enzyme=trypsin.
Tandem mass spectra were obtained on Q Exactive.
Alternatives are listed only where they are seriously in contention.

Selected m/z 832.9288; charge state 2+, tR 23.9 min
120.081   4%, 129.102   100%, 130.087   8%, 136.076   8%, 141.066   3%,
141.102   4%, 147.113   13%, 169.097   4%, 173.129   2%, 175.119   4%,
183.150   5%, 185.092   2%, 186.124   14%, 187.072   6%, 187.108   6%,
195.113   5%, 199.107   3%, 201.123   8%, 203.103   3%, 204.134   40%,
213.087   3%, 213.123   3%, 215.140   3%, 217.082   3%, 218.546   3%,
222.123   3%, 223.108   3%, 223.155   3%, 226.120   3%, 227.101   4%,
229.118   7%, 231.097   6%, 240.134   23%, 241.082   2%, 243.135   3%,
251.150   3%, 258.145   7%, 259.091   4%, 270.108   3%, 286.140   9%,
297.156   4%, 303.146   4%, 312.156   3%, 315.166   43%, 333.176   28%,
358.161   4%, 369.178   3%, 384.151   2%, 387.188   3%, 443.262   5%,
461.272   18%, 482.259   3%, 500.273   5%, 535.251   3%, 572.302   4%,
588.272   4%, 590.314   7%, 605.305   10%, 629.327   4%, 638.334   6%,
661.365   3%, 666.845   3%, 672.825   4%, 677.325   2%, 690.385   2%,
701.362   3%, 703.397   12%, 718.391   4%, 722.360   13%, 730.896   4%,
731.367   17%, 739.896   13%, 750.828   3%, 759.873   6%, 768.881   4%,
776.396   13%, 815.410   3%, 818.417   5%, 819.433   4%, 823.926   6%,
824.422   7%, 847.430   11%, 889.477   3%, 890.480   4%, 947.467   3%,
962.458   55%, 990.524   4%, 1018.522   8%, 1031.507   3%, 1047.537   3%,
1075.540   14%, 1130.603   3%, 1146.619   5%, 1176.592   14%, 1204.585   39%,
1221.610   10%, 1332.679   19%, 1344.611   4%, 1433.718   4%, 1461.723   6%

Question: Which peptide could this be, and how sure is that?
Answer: GKSFDPSKDIGSLEGK (confidence 0.98)

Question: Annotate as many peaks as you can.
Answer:
y1-18 129.102
b9 962.458
y3-18 315.166
y2 204.134
y3 333.176
int IGS-18 240.134
b13 1332.679
b14^2 731.367
b10 1075.540
b2 186.124
y1 147.113
b14-18^2 722.360
y7 703.397
b8 847.430
int DIG 286.140
y1-17 130.087
int SL 201.123
int IGS 258.145
prec-17^2 824.422
int DI 229.118
y6 590.314
prec-18^2 823.926
b14 1461.723
int EG 187.072
y2-17 187.108
b15^2 759.873
y8 818.417
a8 819.433
y6-18 572.302
imm(F) 120.081
b2-17 169.097
a14 1433.718
y11 1130.603
int LE 243.135
int LE-28 215.140
int GSLE 387.188
int DP 213.087
b5 535.251
b13^2 666.845
int SL-28 173.129
int PS 185.092

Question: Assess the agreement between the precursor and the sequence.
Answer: The mass error is +0.8 ppm, as the calculated m/z is 832.9281.

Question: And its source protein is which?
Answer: NAD(P)-binding protein (AA0117_g7619, A0A177E1J4, Alternaria alternata), residues 2 to 17.

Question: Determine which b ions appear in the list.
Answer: b2, b5, b8, b9, b10, b13, b14 and b15.